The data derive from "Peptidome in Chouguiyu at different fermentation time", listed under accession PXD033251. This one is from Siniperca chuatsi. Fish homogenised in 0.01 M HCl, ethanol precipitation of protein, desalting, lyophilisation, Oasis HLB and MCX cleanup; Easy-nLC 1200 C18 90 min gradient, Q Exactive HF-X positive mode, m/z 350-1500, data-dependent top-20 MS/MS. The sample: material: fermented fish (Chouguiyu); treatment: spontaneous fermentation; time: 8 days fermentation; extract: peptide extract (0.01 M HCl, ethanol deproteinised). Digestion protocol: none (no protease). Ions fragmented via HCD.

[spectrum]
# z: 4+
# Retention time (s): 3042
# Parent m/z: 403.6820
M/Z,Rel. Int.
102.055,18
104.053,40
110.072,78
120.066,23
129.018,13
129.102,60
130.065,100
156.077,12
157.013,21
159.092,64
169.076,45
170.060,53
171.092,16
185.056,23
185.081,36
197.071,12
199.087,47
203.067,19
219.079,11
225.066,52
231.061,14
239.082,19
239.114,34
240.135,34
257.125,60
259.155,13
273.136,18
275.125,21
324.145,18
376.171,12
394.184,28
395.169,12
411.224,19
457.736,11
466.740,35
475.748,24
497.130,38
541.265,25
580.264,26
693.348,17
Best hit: NWDDMEKIWHHT, 99%
Modified residues: none; Explained intensity: 49%; Precursor neutral mass: 1610.699 Da; Order not fixed by the main ion series: N1-D4
Fragment matches: 102.06: y1-H2O, 104.05: Imm-M, 110.07: Imm-H, 120.07: y1, 159.09: Imm-W, 203.07: int(DD-CO), 231.06: int(DD), 239.11: y2-H2O, 257.13: y2, 273.14: a2, 275.13: int(HH), 324.15: int(WH), 376.17: y3-H2O, 394.18: y3, 411.22: y6²⁺, 466.74: y7-H2O²⁺, 475.75: y7²⁺, 541.27: y8²⁺, 580.26: y4, 693.35: y5